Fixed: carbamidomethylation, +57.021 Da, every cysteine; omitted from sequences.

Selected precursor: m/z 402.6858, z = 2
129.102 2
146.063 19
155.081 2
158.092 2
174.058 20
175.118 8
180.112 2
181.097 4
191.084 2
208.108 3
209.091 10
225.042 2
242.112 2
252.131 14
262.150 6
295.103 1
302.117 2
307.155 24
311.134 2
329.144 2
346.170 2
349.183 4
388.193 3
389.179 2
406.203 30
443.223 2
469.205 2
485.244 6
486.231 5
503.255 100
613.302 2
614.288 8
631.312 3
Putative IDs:
1. (ac)-MQPGSSR (very strong, 99%)
Elemental formula: C31H53N11O12S
Precursor mass error: -3.2 ppm
Intensity explained: 89%
Protein: CST complex subunit STN1 (STN1, Q9H668)
Position in protein: 1-7
Taxon: Homo sapiens
Observed mass: 803.357 Da
Explained peaks: {"175.118": "y1+", "262.150": "y2+", "349.183": "y3+", "406.203": "y4+", "503.255": "y5+", "252.131": "y5++", "631.312": "y6+", "174.058": "b1+", "302.117": "b2+", "158.092": "y1-NH3+", "388.193": "y4-H2O+", "389.179": "y4-NH3+", "485.244": "y5-H2O+", "486.231": "y5-NH3+", "613.302": "y6-H2O+", "614.288": "y6-NH3+", "307.155": "y6-H2O++", "146.063": "a1+", "155.081": "PG internal", "242.112": "PGS internal", "329.144": "PGSS internal"}

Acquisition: The sample derives from Homo sapiens. The proteins had been digested by trypsin. Fragmentation by HCD.